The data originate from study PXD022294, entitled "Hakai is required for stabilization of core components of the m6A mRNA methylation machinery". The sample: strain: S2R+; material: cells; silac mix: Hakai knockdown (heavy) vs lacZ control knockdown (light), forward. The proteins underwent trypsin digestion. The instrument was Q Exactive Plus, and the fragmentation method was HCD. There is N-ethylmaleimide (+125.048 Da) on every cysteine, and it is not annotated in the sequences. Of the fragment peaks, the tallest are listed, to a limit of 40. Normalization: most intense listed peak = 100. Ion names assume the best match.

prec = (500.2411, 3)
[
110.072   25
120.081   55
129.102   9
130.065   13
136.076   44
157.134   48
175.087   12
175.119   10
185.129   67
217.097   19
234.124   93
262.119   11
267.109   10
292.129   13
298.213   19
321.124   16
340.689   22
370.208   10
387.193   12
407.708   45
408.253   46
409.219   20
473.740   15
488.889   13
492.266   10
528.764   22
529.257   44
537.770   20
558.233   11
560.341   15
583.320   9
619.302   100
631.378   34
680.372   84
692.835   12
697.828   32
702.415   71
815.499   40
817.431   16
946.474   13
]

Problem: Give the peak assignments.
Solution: y(1) 185.129 | y(3) 370.208 | y(5) 583.320 | y(6) 680.372 | y(6)(2+) 340.689 | y(7) 817.431 | y(7)(2+) 409.219 | y(8) 946.474 | y(8)(2+) 473.740 | y(9)(2+) 537.770 | y(10)(2+) 619.302 | y(11)(2+) 692.835 | b(2) 262.119 | y(9)-H2O(2+) 528.764 | y(9)-NH3(2+) 529.257 | a(2) 234.124 | internal EH 267.109 | internal YQ 292.129 | internal YQEH 558.233 | imm(H) 110.072 | imm(F) 120.081 | imm(Y) 136.076

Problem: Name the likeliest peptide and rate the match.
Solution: NFYQEHPNVANR[Label:13C(6)15N(4)] (confident)

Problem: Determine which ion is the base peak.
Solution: Ion: y(10)(2+). m/z: 619.302. Corresponds to the last 10 residues (YQEHPNVANR), charge 2+.

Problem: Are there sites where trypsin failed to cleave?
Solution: No, none.

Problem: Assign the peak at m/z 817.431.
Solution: m/z 817.431 is identified as y(7), representing the last 7 residues (HPNVANR), charge 1+.